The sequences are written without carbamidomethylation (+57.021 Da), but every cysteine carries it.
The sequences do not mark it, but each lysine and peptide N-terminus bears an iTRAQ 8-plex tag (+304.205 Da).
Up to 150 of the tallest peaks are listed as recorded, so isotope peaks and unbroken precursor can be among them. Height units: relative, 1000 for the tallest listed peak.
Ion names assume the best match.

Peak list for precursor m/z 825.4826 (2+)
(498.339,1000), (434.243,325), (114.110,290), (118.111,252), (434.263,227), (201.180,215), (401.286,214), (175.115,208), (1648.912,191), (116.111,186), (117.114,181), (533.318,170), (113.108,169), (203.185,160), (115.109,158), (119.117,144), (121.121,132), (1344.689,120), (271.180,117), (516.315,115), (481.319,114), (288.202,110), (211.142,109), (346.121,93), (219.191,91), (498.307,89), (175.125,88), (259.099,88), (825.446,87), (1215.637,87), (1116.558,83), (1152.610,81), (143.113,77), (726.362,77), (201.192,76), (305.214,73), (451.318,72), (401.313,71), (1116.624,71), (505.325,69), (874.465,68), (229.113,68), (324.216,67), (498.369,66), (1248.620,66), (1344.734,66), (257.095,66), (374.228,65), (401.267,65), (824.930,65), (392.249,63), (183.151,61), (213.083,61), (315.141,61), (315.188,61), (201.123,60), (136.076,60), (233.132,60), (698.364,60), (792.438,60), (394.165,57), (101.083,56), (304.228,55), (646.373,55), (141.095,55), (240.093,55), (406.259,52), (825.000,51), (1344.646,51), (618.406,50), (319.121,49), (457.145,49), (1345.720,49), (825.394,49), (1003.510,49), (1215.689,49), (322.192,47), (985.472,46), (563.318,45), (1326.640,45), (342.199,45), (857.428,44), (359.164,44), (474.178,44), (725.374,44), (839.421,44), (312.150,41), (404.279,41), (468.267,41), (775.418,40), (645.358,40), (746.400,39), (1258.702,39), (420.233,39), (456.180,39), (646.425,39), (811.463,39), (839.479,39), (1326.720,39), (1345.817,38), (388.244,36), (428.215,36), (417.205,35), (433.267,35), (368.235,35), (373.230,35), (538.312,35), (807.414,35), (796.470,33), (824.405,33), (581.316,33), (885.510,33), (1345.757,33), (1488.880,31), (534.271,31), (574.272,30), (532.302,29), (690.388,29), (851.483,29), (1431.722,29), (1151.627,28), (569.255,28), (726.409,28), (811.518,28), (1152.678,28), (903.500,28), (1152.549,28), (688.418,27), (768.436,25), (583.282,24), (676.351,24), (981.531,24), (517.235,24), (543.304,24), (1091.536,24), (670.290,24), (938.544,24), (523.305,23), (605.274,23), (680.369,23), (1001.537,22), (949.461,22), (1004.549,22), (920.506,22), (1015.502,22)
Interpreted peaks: 175.115 y1 +R, 288.202 y2 +L, 401.286 y3 +I, 498.339 y4 +P, 406.259 y7^2 +VVD, 1258.702 y12, 392.249 b1 +S, 563.318 b4 +GGG, 726.362 b5 +Y, 1152.610 b9, 271.180 y2-NH3, 481.319 y4-NH3, 920.506 b7-H2O, 1344.734 b11-H2O, 136.076 imm. Y, 305.214 whole tag, 113.108 reporter, 114.110 reporter, 115.109 reporter, 116.111 reporter, 117.114 reporter, 118.111 reporter, 119.117 reporter, 121.121 reporter
Candidate: SGGGYIVVDPILR - 0.99
Modifications: only the fixed ones; Elemental formula: C68[13C]7H124N19[15N]O21; Error: +3.1 ppm; Backbone bonds with an ion: 8 of 12; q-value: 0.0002; From protein: Glycogen debranching enzyme (Agl, A6HVA9); Protein positions: 102-114; Residues whose order the peaks leave open: V7-D9

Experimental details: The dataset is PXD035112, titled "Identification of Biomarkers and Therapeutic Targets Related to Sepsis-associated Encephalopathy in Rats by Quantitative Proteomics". The sample was sourced from Rattus norvegicus. The sample: strain: Sprague-Dawley; material: whole brain tissue; time: 24 h after surgery; mixed groups: cecal ligation and puncture sepsis and sham surgery. The digest was prepared with trypsin. MS used: TripleTOF 5600.